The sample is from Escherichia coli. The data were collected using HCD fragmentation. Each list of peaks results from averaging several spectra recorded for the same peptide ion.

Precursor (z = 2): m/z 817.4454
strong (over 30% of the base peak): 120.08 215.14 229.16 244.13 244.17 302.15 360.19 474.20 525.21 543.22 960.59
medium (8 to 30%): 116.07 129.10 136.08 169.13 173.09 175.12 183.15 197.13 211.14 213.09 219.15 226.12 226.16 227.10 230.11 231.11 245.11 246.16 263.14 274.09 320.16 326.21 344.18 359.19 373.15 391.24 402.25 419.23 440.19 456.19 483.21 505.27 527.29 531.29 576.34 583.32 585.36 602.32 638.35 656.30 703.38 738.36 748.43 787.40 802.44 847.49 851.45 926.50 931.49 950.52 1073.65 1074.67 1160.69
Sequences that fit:
1. Q[Gln->pyro-Glu]FNTSIIVYLIDPK (99%)
Formula: C78H120N16O22; Explained intensity: 37%
Fragment annotation:
mz,ion
244.17,y2
120.08,immonium F
960.59,y8
474.20,b4
543.22,b5-H2O
373.15,b3
748.43,y6
847.49,y7
656.30,b6-H2O
456.19,b4-H2O
231.11,a2
359.19,y3
1160.69,y10
1074.67,y9 13C
1073.65,y9
136.08,immonium Y
129.10,y1-H2O
226.16,y2-H2O
585.36,y5
787.40,b7
505.27,int YLID